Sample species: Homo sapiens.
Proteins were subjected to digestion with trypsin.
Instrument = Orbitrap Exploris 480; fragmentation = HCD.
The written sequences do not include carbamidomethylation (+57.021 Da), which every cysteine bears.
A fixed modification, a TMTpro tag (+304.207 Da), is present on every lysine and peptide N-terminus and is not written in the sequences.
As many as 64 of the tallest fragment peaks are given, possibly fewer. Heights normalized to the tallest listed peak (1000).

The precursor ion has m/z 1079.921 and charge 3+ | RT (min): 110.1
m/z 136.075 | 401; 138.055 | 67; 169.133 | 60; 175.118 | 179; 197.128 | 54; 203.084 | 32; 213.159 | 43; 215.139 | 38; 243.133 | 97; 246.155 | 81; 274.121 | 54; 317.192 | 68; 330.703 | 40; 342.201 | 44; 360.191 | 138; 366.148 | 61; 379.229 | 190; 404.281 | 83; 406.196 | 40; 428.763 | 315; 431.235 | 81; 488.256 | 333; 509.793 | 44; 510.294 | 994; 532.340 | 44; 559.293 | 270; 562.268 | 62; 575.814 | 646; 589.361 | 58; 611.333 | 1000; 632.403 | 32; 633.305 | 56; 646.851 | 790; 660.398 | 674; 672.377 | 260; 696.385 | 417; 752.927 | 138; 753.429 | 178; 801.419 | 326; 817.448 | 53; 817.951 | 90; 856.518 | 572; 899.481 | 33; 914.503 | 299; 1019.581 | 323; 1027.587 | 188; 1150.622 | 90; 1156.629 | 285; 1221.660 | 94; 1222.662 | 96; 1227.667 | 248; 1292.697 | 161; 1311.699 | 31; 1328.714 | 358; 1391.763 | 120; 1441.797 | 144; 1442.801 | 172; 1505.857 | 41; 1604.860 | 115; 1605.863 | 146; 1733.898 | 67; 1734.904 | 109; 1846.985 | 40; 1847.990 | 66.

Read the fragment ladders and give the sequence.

Given a precursor m/z of 1079.921 and a charge of 3+, the neutral mass equals 3236.741 Da.

y-ion ladder, read starting at the C-terminus, from H2O plus a proton (19.018):
y1 175.118: +156.100 = R
y2 246.155: +71.037 = A
y3 317.192: +71.037 = A
y4 431.235: +114.043 = N
y5 488.256: +57.021 = G
y6 559.293: +71.037 = A
y7 672.377: +113.084 = L/I
y8 801.419: +129.042 = E
y9 914.503: +113.084 = L/I
y10 1027.587: +113.084 = L/I
y11 1156.629: +129.042 = E
y12 1227.667: +71.038 = A
y13 1328.714: +101.047 = T
y14 1441.797: +113.083 = L/I
y15 1604.860: +163.063 = Y
y16 1733.898: +129.038 = E
y17 1846.985: +113.087 = L/I
What is left from the last y ion to MH+: 1390.76 = an unread stretch

From the N-terminus, the b series, with one proton (1.007) as its origin:
b1 404.281: +403.274 = V with the terminal +304.21
b? 532.340: +128.059 = a gap consistent with Q, or A + G
b? 589.361: +57.021 = G
b? 660.398: +71.037 = A
b? 856.518: +196.120 = a gap consistent with P + V
b? 1019.581: +163.063 = Y
b? 1150.622: +131.041 = M
b? 1221.660: +71.038 = A
b? 1292.697: +71.037 = A
b? 1391.763: +99.066 = V

These singly charged ions give only part of the sequence: V[gap 128.059]GA[gap 196.120]YMAAVLEYLTAELLELAGNAAR. I and L are not distinguished.

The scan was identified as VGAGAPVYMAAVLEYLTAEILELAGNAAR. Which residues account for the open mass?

Gap 128.059 -> GA (128.059)
Gap 196.120 -> PV (196.121)
The peptide's calculated mass is 3236.744 Da.

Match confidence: confident
Peaks accounted for: 136.075 Y immonium; 169.133 internal-PV-CO; 175.118 y1; 197.128 internal-PV; 203.084 internal-MA; 213.159 internal-VL; 215.139 internal-LT; 243.133 internal-LE; 246.155 y2; 274.121 internal-MAA; 317.192 y3; 342.201 internal-VLE; 360.191 internal-PVY; 366.148 internal-YMA; 404.281 b1; 406.196 internal-LEY; 431.235 y4; 488.256 y5; 532.340 b3; 559.293 y6; 562.268 internal-PVYMA; 589.361 b4; 632.403 a5; 633.305 internal-PVYMAA; 660.398 b5; 672.377 y7; 801.419 y8; 856.518 b7; 914.503 y9; 1019.581 b8; 1027.587 y10; 1150.622 b9; 1156.629 y11; 1221.660 b10; 1222.662 b10 M+1; 1227.667 y12; 1292.697 b11; 1328.714 y13; 1391.763 b12; 1441.797 y14; 1442.801 y14 M+1; 1604.860 y15; 1605.863 y15 M+1; 1733.898 y16; 1734.904 y16 M+1; 1846.985 y17; 1847.990 y17 M+1